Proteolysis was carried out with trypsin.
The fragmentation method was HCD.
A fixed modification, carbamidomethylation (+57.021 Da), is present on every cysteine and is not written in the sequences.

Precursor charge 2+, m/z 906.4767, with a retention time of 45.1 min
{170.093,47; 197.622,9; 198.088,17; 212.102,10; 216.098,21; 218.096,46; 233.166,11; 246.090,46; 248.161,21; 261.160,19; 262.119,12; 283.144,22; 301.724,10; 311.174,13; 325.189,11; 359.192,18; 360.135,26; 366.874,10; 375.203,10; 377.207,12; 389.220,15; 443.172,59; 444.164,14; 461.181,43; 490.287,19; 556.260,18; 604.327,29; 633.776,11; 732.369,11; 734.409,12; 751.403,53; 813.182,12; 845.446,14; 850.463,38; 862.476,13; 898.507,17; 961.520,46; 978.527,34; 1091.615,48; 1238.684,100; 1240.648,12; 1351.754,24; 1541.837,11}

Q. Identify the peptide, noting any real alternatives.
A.
1. NMNTIFLQVFNIETK (prob. 0.99)

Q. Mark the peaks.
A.
y2	248.161
y3	377.207
y4	490.287
y5	604.327
y6	751.403
y7	850.463
y8	978.527
y9	1091.615
y10	1238.684
y11	1351.754
b2	246.090
b3	360.135
b4	461.181
y3-18	359.192
b4-18	443.172
b5-18	556.260
a2	218.096
int. NT-18	198.088
int. NT	216.098
int. IF-28	233.166
int. IF	261.160
int. FN	262.119
int. QVF	375.203
int. FLQ	389.220

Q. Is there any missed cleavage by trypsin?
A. None present.

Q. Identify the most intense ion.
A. The ion at m/z 1238.684 is y10, corresponding to the last 10 residues (FLQVFNIETK), charge 1+.